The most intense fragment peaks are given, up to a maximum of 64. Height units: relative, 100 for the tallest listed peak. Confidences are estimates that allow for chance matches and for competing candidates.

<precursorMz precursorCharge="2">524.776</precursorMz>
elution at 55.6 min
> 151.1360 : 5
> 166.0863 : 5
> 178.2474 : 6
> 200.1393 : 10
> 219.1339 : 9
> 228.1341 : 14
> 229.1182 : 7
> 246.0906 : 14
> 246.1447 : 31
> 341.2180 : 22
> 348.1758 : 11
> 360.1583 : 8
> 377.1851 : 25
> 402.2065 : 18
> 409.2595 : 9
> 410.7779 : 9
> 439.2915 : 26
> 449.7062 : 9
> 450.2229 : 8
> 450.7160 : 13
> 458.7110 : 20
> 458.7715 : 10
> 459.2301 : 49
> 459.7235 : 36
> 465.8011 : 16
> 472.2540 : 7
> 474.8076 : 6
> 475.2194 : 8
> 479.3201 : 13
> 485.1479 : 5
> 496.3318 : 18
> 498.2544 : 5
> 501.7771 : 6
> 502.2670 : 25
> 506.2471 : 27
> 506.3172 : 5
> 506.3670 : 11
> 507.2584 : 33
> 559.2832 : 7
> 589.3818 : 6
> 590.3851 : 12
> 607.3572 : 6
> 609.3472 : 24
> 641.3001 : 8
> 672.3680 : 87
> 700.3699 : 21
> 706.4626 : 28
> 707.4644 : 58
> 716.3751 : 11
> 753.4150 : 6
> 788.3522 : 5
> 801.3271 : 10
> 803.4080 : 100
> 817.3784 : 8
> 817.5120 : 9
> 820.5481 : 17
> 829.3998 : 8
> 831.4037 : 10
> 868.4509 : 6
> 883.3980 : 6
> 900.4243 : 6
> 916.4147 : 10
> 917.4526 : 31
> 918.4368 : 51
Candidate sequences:
* RLSDSIMNL (high)
Formula: C43H77N13O15S | Calculated monoisotopic mass: 1047.5383 Da | Bond coverage: 5 of 8 | Protein: Nuclear receptor-interacting protein 1 (NRIP1, P48552) | Species: Homo sapiens | Residues whose order the peaks leave open: R1-D4
Peak annotations:
228.1341,y2-H2O
229.1182,y2-NH3
246.1447,y2
360.1583,y3-NH3
377.1851,y3
402.2065,b7(2+)
450.2229,b8-H2O(2+)
450.7160,b8-NH3(2+)
459.2301,b8(2+)
472.2540,b4
559.2832,b5
672.3680,b6
803.4080,b7
900.4243,b8-NH3
917.4526,b8

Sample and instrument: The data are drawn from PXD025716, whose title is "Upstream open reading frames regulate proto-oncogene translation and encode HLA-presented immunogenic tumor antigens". Sample: Homo sapiens. Experimental condition: material: CD34-enriched hematopoietic progenitor cells from mobilized blood; clinical group: benign (no hematological malignancy); extract: HLA class I peptides (W6/32 immunoaffinity); method: nano-LC-MS/MS, Orbitrap Fusion Lumos, CID, positive. The samples were not digested with a protease. MS/MS fragmentation: CID.